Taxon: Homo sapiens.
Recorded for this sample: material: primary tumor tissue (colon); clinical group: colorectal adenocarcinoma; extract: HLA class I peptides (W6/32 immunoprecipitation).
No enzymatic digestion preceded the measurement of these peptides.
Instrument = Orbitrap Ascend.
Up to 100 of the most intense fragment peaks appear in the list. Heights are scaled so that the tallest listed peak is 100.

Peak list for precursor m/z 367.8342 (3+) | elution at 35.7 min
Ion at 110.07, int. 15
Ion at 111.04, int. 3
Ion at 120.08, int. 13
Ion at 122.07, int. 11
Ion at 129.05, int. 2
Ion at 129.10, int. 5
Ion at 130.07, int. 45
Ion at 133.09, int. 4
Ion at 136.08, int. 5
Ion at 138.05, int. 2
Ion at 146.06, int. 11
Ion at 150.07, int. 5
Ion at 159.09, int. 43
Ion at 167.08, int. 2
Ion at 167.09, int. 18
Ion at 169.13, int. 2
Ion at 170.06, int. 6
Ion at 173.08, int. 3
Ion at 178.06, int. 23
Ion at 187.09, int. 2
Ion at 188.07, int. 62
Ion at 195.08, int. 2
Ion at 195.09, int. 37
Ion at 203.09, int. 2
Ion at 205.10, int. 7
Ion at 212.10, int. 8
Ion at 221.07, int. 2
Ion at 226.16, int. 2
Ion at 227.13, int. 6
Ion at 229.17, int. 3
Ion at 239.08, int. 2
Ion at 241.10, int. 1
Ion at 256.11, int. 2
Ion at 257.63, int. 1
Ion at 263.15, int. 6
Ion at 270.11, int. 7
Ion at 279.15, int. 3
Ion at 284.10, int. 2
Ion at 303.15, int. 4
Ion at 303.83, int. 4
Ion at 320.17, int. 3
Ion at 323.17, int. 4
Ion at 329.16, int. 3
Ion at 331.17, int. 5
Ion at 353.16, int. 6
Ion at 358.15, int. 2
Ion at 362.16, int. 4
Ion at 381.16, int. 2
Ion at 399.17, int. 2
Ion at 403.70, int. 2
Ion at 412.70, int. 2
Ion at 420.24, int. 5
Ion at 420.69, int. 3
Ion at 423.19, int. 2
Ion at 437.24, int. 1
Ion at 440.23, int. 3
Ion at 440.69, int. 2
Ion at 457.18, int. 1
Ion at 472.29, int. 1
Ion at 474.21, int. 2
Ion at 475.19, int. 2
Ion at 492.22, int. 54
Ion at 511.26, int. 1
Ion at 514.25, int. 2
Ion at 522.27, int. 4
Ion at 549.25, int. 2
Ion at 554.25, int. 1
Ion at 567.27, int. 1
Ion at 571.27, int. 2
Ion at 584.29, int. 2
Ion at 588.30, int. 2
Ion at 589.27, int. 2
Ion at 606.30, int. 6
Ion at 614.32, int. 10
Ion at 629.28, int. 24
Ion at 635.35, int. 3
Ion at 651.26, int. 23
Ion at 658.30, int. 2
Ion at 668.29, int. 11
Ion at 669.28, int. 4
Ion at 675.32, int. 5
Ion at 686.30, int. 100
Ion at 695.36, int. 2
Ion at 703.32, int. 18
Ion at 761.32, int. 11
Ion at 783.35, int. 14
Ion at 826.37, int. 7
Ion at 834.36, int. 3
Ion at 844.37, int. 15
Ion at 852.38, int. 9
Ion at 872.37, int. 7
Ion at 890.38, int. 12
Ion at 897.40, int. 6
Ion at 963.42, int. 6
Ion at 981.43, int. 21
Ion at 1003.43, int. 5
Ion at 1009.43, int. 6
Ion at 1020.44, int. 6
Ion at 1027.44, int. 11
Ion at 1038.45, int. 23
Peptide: GHYRGDPNW (99%)
Formula: C49H64N16O14
Calculated mass: 1100.4788 Da
Precursor error: +1.8 ppm
Intensity explained: 41%
Cleavages seen: 7 of 8
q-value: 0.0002
From protein: Transgelin (TAGLN, Q01995)
Organism: Homo sapiens
Precursor neutral mass: 1100.481 Da
Order taken from the database: G1-H2
Fragment annotation:
110.07,imm. H
136.08,imm. Y
159.09,imm. W
167.09,a2
187.09,y1-H2O
195.09,b2
205.10,y1
257.63,b4²⁺
270.11,internal GDP
329.16,internal RGD
358.15,b3
362.16,parent-NH3³⁺
399.17,y3-NH3
440.69,b8-NH3²⁺
492.22,internal YRGD
514.25,b4
554.25,b5-NH3
571.27,b5
668.29,b6-H2O
669.28,b6-NH3
686.30,b6
783.35,b7
890.38,y7-NH3
897.40,b8
1027.44,y8-NH3